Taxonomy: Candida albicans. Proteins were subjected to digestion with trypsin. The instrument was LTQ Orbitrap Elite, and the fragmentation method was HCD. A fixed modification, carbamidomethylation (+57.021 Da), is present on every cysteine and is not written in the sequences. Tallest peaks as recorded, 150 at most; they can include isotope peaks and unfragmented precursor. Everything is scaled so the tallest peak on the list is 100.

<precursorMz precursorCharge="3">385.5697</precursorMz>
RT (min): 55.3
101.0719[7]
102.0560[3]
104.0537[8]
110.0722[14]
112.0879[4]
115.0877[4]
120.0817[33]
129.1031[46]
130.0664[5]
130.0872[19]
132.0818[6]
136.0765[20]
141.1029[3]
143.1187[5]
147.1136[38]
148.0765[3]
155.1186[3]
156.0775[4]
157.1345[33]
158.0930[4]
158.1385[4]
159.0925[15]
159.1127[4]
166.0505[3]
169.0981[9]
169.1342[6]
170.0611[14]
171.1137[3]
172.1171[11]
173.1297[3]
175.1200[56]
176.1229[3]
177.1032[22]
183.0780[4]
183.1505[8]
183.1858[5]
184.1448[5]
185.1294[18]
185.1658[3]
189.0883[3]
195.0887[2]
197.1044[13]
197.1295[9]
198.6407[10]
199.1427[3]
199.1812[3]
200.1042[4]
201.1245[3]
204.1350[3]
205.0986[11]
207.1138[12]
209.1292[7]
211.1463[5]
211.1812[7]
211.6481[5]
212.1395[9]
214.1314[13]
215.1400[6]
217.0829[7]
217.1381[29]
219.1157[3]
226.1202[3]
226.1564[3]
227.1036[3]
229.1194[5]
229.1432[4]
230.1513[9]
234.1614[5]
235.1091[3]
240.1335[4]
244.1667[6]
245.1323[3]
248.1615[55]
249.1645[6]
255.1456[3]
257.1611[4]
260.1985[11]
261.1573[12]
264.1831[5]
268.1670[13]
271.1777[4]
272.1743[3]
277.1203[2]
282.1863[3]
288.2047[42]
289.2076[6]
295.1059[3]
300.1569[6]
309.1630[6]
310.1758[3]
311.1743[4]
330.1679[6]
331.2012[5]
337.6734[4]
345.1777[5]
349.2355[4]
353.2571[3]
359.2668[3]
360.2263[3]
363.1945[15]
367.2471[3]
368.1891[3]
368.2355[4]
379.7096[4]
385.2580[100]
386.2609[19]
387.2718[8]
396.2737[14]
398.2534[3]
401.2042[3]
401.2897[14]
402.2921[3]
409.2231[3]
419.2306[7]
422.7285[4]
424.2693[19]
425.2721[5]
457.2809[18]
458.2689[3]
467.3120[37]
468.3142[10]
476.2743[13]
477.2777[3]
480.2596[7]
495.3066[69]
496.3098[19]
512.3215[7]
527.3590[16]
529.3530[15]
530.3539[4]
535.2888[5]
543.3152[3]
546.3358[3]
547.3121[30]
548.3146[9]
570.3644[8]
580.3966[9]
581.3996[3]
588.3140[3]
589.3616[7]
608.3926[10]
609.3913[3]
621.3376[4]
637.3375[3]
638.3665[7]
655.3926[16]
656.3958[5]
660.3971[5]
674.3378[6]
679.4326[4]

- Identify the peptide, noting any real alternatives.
  GRPLAIALDTK 99%

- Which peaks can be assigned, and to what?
  112.0879: R-NH3 immonium
129.1031: y1-H2O
130.0872: y1-NH3
147.1136: y1
197.1044: b2-NH3
214.1314: b2
230.1513: y2-H2O
248.1615: y2
249.1645: y2 13C
300.1569: int. ALD
330.1679: int. LDT
345.1777: y3-H2O
367.2471: int. RPL
396.2737: a4
401.2042: int. ALDT
424.2693: b4
425.2721: b4 13C
458.2689: y4-H2O
467.3120: a5
468.3142: a5 13C
476.2743: y4
477.2777: y4 13C
495.3066: b5
496.3098: b5 13C
547.3121: y5
548.3146: y5 13C
580.3966: a6
581.3996: a6 13C
608.3926: b6
609.3913: b6 13C
660.3971: y6
679.4326: b7

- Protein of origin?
  Pyruvate kinase (CDC19, P46614), residues 80 to 90.